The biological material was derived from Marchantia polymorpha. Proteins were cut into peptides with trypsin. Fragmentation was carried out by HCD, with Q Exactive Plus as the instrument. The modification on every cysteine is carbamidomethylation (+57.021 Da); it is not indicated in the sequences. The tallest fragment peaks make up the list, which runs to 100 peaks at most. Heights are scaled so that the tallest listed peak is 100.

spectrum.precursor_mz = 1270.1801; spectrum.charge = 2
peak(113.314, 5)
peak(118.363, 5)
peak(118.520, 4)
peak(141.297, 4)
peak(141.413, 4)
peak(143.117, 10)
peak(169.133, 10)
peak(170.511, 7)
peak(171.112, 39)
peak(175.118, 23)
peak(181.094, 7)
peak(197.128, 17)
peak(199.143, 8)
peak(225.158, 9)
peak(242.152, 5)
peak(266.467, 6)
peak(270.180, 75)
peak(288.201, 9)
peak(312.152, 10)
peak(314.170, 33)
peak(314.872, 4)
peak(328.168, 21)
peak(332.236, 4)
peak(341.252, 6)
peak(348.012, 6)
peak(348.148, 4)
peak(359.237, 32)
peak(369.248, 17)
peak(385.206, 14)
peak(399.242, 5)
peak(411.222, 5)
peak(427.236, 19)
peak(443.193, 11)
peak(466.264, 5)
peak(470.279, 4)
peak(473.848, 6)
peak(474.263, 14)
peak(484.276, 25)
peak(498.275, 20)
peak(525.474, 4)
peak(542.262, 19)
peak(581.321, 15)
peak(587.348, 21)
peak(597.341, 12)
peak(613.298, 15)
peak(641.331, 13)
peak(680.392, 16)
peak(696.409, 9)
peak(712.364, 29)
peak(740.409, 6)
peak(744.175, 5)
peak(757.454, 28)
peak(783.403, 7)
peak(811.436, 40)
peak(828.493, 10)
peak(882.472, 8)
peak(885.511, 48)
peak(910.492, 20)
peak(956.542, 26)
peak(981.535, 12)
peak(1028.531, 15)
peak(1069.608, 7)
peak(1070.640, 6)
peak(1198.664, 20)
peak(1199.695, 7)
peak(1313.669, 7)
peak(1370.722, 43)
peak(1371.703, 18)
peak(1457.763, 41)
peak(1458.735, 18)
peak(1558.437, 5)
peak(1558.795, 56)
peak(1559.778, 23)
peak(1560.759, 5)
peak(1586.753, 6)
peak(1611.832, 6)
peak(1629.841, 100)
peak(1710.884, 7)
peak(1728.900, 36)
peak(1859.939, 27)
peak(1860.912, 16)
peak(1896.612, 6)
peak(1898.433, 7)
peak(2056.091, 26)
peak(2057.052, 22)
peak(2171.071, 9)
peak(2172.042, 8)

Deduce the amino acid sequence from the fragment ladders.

Neutral mass 2538.346 Da (precursor m/z 1270.1801, 2+).

The y series goes from the C-terminus, and its starting value is water plus a proton (19.018):
y1 175.118: +156.100 = R
y2 288.201: +113.083 = L/I
y3 359.237: +71.036 = A
y4 474.263: +115.026 = D
y5 587.348: +113.085 = L/I
y7 757.454: +170.106 = a gap, perhaps A + V, or G + L/I
y8 828.493: +71.039 = A
y9 885.511: +57.018 = G
y10 956.542: +71.031 = A
y12 1198.664: +242.122 = a gap, perhaps E + L/I, or K + N
y14 1370.722: +172.058 = a gap, perhaps D + G
y15 1457.763: +87.041 = S
y16 1558.795: +101.032 = T
y17 1629.841: +71.046 = A
y18 1728.900: +99.059 = V
y19 1859.939: +131.039 = M
y(n) 2171.071: +311.132 = an unread stretch
From the last y ion up to MH+: 368.28 = an unread stretch

b series, reading in from the N-terminus, initial value a proton (1.007):
b2 171.112: +170.105 = a gap, perhaps A + V, or G + L/I
b3 270.180: +99.068 = V
b4 369.248: +99.068 = V
b5 484.276: +115.028 = D
b6 581.321: +97.045 = P
b7 680.392: +99.071 = V
b8 811.436: +131.044 = M
b9 910.492: +99.056 = V
b10 981.535: +71.043 = A

Combined: [170.105]VVDPVMVATS[172.058][242.122]AGA[170.106]LDALR. These steps give only the mass of each gap. L = Leu or Ile.

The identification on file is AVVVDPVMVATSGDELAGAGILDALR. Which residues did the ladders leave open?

The gap of 170.105 is AV, calculated 170.106.
The gap of 172.058 is GD, calculated 172.048.
The gap of 242.122 is EL, calculated 242.127.
The gap of 170.106 is GI, calculated 170.106.
The whole peptide comes to 2538.336 Da, against 2538.346 measured.

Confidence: high, 99%
Fragment assignments:
ion	m/z
y17	1629.84
b3	270.18
y16	1558.80
y9	885.51
y14	1370.72
y15	1457.76
b8	811.44
b2	171.11
y18	1728.90
int(VVD)	314.17
y3	359.24
y7	757.45
y19	1859.94
y10	956.54
y21	2056.09
b5	484.28
y1	175.12
int(PVM)	328.17
y5	587.35
int(PVMVA)	498.28
y12	1198.66
b9	910.49
int(PVMV)	427.24
b4	369.25
int(PV)	197.13
b7	680.39
b6	581.32
y21++	1028.53
y4	474.26
b10	981.54
int(DPVM)	443.19
int(PV-CO)	169.13
int(VDP)	312.15
y8	828.49
a2	143.12
y22	2171.07
y2	288.20
int(VV)	199.14
y18-H2O	1710.88
y17-H2O	1611.83
a4	341.25
int(VVDP)	411.22
b5-H2O	466.26